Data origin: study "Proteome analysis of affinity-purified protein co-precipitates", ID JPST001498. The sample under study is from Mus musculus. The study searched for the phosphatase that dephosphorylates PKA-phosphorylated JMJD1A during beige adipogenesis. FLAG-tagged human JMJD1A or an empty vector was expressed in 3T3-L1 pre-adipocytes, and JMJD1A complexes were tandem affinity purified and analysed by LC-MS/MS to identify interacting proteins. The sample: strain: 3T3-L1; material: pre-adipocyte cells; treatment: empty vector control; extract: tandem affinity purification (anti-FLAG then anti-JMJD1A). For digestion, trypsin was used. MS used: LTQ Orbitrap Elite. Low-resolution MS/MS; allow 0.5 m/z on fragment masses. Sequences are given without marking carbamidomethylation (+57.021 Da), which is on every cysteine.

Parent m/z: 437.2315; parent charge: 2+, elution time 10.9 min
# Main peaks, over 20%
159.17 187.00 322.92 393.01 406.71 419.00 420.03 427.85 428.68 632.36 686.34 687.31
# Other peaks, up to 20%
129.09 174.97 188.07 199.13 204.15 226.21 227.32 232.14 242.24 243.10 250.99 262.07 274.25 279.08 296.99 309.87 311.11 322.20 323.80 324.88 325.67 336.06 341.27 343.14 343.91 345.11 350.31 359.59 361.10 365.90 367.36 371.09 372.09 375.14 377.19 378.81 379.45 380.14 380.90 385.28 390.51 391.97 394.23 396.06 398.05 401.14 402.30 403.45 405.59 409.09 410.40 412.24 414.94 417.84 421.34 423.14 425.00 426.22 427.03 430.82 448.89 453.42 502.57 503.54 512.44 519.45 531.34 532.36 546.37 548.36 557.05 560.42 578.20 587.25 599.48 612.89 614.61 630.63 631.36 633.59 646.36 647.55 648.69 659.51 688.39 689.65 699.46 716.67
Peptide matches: {"KGGQGGQGGK": 0.50, "NQQLQSR": 0.10}
Different peptides fit this precursor.
Precursor neutral mass: 872.448 Da
Peak identities under the best match: 204.15 is y2, 226.21 is b3-NH3, 427.85 is prec-H2O++, 503.54 is y6, 631.36 is y7